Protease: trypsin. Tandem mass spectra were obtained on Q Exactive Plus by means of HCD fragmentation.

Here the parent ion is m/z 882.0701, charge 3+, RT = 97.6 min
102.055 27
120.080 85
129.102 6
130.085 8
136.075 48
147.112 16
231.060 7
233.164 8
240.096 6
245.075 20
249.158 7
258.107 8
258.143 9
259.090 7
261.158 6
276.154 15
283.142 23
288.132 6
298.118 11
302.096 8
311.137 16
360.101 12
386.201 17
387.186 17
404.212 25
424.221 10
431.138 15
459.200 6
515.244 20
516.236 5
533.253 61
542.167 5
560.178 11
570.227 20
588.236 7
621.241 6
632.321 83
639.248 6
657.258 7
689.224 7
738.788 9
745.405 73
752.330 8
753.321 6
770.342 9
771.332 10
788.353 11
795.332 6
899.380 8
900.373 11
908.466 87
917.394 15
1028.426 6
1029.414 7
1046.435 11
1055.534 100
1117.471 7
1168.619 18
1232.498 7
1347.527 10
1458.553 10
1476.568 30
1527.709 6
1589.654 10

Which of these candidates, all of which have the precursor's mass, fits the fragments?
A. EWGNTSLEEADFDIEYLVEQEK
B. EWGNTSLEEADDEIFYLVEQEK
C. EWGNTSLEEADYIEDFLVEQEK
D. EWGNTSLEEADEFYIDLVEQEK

Chosen: B (EWGNTSLEEADDEIFYLVEQEK). The number of matched b and y ions is 14 for A, 19 for B, 13 for C and 13 for D.

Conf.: 99%
Identified fragments: 147.112 is y1, 276.154 is y2, 404.212 is y3, 533.253 is y4, 632.321 is y5, 745.405 is y6, 908.466 is y7, 1055.534 is y8, 1168.619 is y9, 1527.709 is y12, 588.236 is b5, 788.353 is b7, 917.394 is b8, 1046.435 is b9, 1117.471 is b10, 1232.498 is b11, 1347.527 is b12, 1476.568 is b13, 1589.654 is b14, 129.102 is y1-H2O, 130.085 is y1-NH3, 258.143 is y2-H2O, 386.201 is y3-H2O, 387.186 is y3-NH3, 515.244 is y4-H2O, 298.118 is b2-H2O, 570.227 is b5-H2O, 657.258 is b6-H2O, 770.342 is b7-H2O, 771.332 is b7-NH3, 899.380 is b8-H2O, 900.373 is b8-NH3, 1028.426 is b9-H2O, 1029.414 is b9-NH3, 1458.553 is b13-H2O, 102.055 is a1, 288.132 is a2, 231.060 is int DD, 233.164 is int IF-CO, 240.096 is int EQ-H2O, 245.075 is int DE, 258.107 is int EQ, 259.090 is int EE, 261.158 is int IF, 283.142 is int FY-CO, 302.096 is int ADD, 311.137 is int FY, 360.101 is int DDE, 424.221 is int IFY, 431.138 is int EADD, 120.080 is immonium F, 136.075 is immonium Y